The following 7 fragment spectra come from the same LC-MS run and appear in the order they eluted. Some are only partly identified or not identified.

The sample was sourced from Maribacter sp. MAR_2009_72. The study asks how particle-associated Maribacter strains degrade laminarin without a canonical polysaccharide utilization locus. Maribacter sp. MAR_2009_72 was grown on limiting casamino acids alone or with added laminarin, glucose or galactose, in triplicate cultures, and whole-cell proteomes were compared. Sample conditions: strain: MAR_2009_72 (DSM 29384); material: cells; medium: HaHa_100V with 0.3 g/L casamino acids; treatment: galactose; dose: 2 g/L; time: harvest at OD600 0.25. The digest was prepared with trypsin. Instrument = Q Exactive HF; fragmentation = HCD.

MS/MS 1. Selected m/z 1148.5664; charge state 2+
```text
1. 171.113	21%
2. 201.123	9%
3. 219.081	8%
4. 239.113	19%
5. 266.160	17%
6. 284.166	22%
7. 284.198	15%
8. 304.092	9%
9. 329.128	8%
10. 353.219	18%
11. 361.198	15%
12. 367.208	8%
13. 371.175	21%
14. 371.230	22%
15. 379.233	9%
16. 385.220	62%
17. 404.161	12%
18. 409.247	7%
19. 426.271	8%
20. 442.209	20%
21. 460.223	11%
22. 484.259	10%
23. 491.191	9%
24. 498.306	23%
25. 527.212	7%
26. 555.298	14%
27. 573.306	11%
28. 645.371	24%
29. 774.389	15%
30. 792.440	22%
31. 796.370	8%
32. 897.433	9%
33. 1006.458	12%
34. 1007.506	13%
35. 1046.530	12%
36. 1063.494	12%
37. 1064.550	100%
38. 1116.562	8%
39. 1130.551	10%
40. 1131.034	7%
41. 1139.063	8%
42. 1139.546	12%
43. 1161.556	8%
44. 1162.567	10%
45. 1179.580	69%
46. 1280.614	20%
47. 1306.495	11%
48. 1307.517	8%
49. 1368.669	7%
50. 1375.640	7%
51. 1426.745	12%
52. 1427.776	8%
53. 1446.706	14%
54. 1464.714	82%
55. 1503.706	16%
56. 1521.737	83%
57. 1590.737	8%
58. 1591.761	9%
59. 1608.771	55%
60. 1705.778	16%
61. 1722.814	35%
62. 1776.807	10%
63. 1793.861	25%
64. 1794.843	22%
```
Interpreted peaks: b2 at 171.113 | internal LS at 201.123 | internal SM at 219.081 | internal TH at 239.113 | y2-H2O at 266.160 | b3 at 284.198 | b4-H2O at 353.219 | y3-H2O at 367.208 | b4 at 371.230 | y3 at 385.220 | internal SMAN at 404.161 | b5-H2O at 484.259 | y4 at 498.306 | b6-H2O at 555.298 | b6 at 573.306 | y5 at 645.371 | b8 at 774.389 | y6 at 792.440 | y15-NH3²⁺ at 796.370 | y17²⁺ at 897.433 | y19²⁺ at 1006.458 | y9-H2O at 1046.530 | y9 at 1064.550 | p-H2O²⁺ at 1139.063 | p-NH3²⁺ at 1139.546 | y10-H2O at 1161.556 | y10-NH3 at 1162.567 | y10 at 1179.580 | y11 at 1280.614 | b15 at 1375.640 | y13-H2O at 1446.706 | y13 at 1464.714 | y14-H2O at 1503.706 | y14 at 1521.737 | y15-H2O at 1590.737 | y15-NH3 at 1591.761 | y15 at 1608.771 | y16-NH3 at 1705.778 | y16 at 1722.814 | y17-NH3 at 1776.807 | y17 at 1793.861
Leading candidate: GILSMANSGPSTN(deam)GSQFFITHK picked at isotope +1 (0.90)
Matched intensity: 78%
Backbone bonds with an ion: 16 of 21

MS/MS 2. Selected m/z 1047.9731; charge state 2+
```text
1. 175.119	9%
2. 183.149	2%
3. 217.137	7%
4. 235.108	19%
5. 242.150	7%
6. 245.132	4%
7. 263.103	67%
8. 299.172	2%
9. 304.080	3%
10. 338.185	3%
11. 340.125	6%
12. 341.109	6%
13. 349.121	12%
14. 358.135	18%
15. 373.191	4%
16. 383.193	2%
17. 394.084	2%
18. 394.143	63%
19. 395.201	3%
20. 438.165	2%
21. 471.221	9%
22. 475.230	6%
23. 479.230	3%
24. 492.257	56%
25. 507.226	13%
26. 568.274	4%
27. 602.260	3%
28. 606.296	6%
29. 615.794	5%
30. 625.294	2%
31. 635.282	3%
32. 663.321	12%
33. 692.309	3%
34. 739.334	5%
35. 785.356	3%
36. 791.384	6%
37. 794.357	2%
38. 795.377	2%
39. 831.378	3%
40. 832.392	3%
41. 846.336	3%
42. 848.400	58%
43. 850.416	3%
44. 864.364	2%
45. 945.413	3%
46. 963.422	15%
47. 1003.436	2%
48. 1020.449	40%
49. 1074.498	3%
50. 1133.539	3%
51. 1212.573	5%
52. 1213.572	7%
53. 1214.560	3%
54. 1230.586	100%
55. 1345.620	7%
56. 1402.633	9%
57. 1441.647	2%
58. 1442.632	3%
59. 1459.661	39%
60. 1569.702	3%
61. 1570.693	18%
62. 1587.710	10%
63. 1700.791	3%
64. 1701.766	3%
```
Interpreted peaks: y1 at 175.119 | internal MI-CO at 217.137 | a2 at 235.108 | internal IQ at 242.150 | internal MI at 245.132 | b2 at 263.103 | internal IQG at 299.172 | y2 at 338.185 | internal QGGD at 358.135 | internal MIQ at 373.191 | internal GDPL at 383.193 | b3 at 394.143 | y3 at 395.201 | y4-NH3 at 475.230 | a4 at 479.230 | y4 at 492.257 | b4 at 507.226 | internal PLGN(deam)GQ at 568.274 | y5 at 606.296 | y12²⁺ at 615.794 | b5 at 635.282 | y6 at 663.321 | b6 at 692.309 | y16-H2O²⁺ at 785.356 | y7 at 791.384 | y16²⁺ at 794.357 | y8-NH3 at 831.378 | b8-H2O at 846.336 | y8 at 848.400 | b8 at 864.364 | y9 at 963.422 | y10-NH3 at 1003.436 | y10 at 1020.449 | b10 at 1074.498 | y11 at 1133.539 | y12-NH3 at 1213.572 | y12 at 1230.586 | y13 at 1345.620 | y14 at 1402.633 | y15-H2O at 1441.647 | y15-NH3 at 1442.632 | y15 at 1459.661 | y16-H2O at 1569.702 | y16-NH3 at 1570.693 | y16 at 1587.710 | y17 at 1700.791
Leading candidate: DFMIQGGDPLGN(deam)GQGNPGYR picked at isotope +1 (0.90)
Matched intensity: 90%
Backbone bonds with an ion: 18 of 19

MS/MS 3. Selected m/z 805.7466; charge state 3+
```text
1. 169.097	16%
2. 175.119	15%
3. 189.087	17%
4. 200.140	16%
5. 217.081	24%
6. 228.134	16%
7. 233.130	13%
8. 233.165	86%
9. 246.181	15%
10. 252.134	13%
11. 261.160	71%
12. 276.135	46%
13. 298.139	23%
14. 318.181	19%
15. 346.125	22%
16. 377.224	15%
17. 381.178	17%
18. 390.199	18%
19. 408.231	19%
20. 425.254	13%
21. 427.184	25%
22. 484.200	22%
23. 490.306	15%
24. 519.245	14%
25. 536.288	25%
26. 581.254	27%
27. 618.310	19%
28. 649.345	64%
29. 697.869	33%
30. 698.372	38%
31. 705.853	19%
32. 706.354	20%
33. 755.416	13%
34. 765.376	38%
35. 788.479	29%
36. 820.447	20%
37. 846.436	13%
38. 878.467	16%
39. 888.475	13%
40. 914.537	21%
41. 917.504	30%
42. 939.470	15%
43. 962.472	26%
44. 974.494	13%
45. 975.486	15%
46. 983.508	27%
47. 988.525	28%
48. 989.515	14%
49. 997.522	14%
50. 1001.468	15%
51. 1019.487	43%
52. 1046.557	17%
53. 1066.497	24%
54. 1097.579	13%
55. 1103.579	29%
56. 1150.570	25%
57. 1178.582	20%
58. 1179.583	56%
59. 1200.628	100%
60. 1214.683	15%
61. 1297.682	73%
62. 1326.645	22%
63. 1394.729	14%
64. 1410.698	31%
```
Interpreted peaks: internal PA at 169.097 | a2 at 233.165 | y2 at 246.181 | internal GPP at 252.134 | b2 at 261.160 | internal FQ at 276.135 | internal PAE at 298.139 | y3 at 377.224 | internal EGPP at 381.178 | b3 at 408.231 | internal PAEE at 427.184 | y4 at 490.306 | b4 at 536.288 | internal PAEEGP at 581.254 | y13²⁺ at 649.345 | y14²⁺ at 697.869 | y14²⁺ 13C at 698.372 | y8 at 788.479 | y9 at 917.504 | y19²⁺ at 939.470 | b8 at 962.472 | b9-H2O at 1001.468 | b9 at 1019.487 | y10 at 1046.557 | y11 at 1103.579 | y12 at 1200.628 | y13 at 1297.682 | y14 at 1394.729
Leading candidate: FIFQPAEEGPPPGEEGGALLMVK picked at isotope +2 (0.99)
Matched intensity: 57%
Backbone bonds with an ion: 14 of 22

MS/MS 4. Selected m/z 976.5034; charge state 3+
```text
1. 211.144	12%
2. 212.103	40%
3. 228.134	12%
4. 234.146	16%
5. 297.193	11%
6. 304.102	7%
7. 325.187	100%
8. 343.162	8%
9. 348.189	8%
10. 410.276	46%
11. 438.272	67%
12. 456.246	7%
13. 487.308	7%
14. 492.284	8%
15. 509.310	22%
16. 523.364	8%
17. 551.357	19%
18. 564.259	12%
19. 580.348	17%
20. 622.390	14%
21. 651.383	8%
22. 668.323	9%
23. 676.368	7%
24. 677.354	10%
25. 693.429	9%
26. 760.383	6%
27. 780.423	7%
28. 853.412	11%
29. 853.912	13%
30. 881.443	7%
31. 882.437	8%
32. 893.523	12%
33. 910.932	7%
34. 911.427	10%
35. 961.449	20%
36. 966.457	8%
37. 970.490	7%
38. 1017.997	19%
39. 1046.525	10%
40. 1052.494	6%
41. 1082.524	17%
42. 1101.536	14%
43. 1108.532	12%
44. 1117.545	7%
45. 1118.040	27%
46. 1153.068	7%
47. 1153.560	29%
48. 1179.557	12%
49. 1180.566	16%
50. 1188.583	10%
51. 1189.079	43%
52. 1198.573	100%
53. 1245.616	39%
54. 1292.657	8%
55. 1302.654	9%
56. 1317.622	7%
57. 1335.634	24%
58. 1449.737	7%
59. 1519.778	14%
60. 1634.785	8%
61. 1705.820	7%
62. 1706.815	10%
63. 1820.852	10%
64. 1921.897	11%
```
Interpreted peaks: b2 at 211.144 | internal PN at 212.103 | internal NI at 228.134 | y2 at 234.146 | a3 at 297.193 | b3 at 325.187 | internal AAAE at 343.162 | y3 at 348.189 | a4 at 410.276 | b4 at 438.272 | internal PNIIA at 509.310 | a5 at 523.364 | b5 at 551.357 | y5 at 564.259 | internal PNIIAA at 580.348 | b6 at 622.390 | y12²⁺ at 668.323 | y6 at 677.354 | b7 at 693.429 | y14²⁺ at 760.383 | y16²⁺ at 853.412 | y16²⁺ 13C at 853.912 | y8 at 881.443 | b9 at 893.523 | y17²⁺ at 910.932 | y17²⁺ 13C at 911.427 | y18²⁺ at 961.449 | p-H2O³⁺ at 970.490 | y19²⁺ at 1017.997 | y20²⁺ at 1082.524 | y10 at 1101.536 | b22-NH3²⁺ at 1117.545 | y21²⁺ at 1118.040 | y22²⁺ at 1153.560 | y11-H2O at 1180.566 | y23²⁺ at 1189.079 | y11 at 1198.573 | y24²⁺ at 1245.616 | y12-H2O at 1317.622 | y12 at 1335.634 | y14 at 1519.778 | y15 at 1634.785 | y16 at 1705.820 | y16 13C at 1706.815 | y17 at 1820.852 | y18 at 1921.897
Leading candidate: IPNIIAAAEITN(deam)ADAIHPGYGFLSENSK (0.98)
Matched intensity: 86%
Backbone bonds with an ion: 21 of 27

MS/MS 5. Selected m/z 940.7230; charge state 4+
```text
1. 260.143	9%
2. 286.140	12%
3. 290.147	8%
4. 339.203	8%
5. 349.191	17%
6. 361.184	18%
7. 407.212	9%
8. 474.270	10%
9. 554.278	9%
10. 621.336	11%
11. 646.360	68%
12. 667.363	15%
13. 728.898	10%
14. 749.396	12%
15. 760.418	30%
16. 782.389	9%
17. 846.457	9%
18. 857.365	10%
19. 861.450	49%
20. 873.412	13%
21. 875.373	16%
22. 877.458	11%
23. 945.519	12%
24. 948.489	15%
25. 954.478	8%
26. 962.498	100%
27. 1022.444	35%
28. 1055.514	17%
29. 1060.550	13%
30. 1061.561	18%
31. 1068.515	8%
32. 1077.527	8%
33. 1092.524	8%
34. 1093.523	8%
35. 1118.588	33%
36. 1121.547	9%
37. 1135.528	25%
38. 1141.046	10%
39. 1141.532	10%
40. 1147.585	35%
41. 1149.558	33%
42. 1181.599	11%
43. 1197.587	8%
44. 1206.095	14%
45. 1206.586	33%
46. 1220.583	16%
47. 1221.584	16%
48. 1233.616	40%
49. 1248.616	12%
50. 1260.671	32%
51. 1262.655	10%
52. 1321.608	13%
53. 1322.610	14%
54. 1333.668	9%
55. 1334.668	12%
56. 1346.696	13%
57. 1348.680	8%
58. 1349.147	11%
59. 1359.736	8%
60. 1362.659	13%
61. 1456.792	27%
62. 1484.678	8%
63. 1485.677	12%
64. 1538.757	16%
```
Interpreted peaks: b2 at 260.143 | internal LDG at 286.140 | y3 at 349.191 | b3 at 407.212 | b4 at 554.278 | y6 at 646.360 | b5 at 667.363 | b6 at 782.389 | y8 at 861.450 | b8 at 954.478 | y9 at 962.498 | b18²⁺ at 1055.514 | y10 at 1061.561 | b9 at 1068.515 | y11 at 1118.588 | b20²⁺ at 1149.558 | b10 at 1181.599 | b21-NH3²⁺ at 1197.587 | b21²⁺ at 1206.095 | y12 at 1233.616 | y13 at 1346.696 | b13 at 1538.757
Leading candidate: MKFFIDTANLDEIKEAQDMGILDGVTTNPSLMAK picked at isotope +3 (0.98)
Matched intensity: 46%
Backbone bonds with an ion: 19 of 33

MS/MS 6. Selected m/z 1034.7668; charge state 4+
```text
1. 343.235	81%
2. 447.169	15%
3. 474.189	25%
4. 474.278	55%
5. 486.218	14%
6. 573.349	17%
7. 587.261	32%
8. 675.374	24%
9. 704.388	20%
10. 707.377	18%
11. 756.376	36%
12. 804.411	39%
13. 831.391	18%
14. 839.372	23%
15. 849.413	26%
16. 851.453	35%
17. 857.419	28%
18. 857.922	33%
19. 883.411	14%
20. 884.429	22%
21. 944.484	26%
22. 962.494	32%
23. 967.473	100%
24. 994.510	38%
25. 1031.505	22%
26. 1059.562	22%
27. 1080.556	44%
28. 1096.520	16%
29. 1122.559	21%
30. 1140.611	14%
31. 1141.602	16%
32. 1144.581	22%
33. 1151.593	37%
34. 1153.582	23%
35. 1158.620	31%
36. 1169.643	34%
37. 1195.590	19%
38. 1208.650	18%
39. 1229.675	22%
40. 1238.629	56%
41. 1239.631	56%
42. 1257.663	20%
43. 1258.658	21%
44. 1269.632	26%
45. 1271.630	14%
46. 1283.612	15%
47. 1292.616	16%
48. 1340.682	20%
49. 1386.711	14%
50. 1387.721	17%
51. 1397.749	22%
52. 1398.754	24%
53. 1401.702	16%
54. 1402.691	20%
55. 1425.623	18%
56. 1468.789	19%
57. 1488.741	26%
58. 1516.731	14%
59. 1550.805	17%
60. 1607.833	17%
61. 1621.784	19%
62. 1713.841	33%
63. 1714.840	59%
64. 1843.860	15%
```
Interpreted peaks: y3 at 343.235 | y4 at 474.278 | y5 at 573.349 | y6 at 704.388 | y14²⁺ at 804.411 | b9-H2O at 831.391 | b9 at 849.413 | y7 at 851.453 | b10-H2O at 944.484 | b10 at 962.494 | b11 at 1059.562 | b12-H2O at 1140.611 | b12-NH3 at 1141.602 | b12 at 1158.620 | b13-NH3 at 1238.629 | b13-NH3 13C at 1239.631 | b14 at 1386.711 | b14 13C at 1387.721 | b15-NH3 at 1516.731 | y14 at 1607.833
Leading candidate: YVGGVSANTLPVPMM(ox)NIINGGSHSDAPIAFQEFMVMPVK picked at isotope +1 (0.50); alternatively YVGGVSANTLPVPM(ox)MNIINGGSHSDAPIAFQEFMVMPVK picked at isotope +1 (0.30); alternatively YVGGVSANTLPVPM(ox)MNIIN(deam)GGSHSDAPIAFQEFMVMPVK (0.05)

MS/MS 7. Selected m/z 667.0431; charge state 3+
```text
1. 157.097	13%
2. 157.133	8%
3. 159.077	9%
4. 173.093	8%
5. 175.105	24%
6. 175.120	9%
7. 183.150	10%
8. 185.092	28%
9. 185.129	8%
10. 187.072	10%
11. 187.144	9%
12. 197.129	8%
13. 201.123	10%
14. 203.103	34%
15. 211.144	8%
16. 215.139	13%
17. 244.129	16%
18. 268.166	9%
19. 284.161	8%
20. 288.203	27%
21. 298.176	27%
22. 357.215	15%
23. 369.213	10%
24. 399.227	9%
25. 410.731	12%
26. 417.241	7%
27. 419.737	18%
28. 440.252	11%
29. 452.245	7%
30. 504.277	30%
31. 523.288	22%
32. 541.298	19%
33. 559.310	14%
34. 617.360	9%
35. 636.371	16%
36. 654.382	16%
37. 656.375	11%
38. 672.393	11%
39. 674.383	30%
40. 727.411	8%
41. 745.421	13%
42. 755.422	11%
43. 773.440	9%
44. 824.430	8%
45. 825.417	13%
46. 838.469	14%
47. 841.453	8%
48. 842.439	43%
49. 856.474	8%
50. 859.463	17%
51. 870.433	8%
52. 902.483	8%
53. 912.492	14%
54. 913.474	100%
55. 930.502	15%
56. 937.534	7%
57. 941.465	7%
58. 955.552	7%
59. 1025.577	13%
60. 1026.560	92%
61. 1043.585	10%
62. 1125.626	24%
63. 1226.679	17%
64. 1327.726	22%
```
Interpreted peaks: none
Leading candidate: unidentified